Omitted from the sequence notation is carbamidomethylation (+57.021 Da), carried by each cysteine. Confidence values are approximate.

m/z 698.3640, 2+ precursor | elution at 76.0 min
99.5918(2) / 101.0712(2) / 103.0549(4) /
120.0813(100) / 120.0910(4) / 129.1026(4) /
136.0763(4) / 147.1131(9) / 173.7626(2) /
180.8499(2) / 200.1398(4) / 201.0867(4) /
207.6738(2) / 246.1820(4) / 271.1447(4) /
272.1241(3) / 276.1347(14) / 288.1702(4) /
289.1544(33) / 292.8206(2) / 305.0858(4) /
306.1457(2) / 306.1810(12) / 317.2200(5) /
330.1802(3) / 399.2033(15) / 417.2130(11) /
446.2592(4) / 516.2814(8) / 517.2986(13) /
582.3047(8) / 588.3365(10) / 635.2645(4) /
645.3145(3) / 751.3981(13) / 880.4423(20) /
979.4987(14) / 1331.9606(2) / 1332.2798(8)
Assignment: (+27.99)-IFQVEYAAEAVK, 0.85
Modified residues: formylation on the N-terminus
Elemental formula: C65H98N14O20
Mass error: +3.8 ppm
Intensity explained: 82%
Organism: Sordaria macrospora
Order not shown by the fragments: I1-F2
Peak annotations:
99.5918(2) (none) / 101.0712(2) (imm Q) / 103.0549(4) (none) /
120.0813(100) (imm F) / 120.0910(4) (none) / 129.1026(4) (y1-H2O) /
136.0763(4) (imm Y) / 147.1131(9) (y1) / 173.7626(2) (none) /
180.8499(2) (none) / 200.1398(4) (none) / 201.0867(4) (AE internal) /
207.6738(2) (none) / 246.1820(4) (y2) / 271.1447(4) (b2-H2O) /
272.1241(3) (AAE internal) / 276.1347(14) (FQ internal) / 288.1702(4) (none) /
289.1544(33) (b2) / 292.8206(2) (none) / 305.0858(4) (none) /
306.1457(2) (YAA internal) / 306.1810(12) (none) / 317.2200(5) (y3) /
330.1802(3) (none) / 399.2033(15) (b3-H2O) / 417.2130(11) (b3) /
446.2592(4) (y4) / 516.2814(8) (b4) / 517.2986(13) (y5) /
582.3047(8) (none) / 588.3365(10) (y6) / 635.2645(4) (none) /
645.3145(3) (b5) / 751.3981(13) (y7) / 880.4423(20) (y8) /
979.4987(14) (y9) / 1331.9606(2) (none) / 1332.2798(8) (none)

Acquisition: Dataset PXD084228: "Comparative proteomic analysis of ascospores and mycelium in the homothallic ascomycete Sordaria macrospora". Sample organism: Sordaria macrospora. Sample details: genotype: wild type; medium: SWG medium. Cleavage enzyme: trypsin. Instrument: Q Exactive HF, HCD.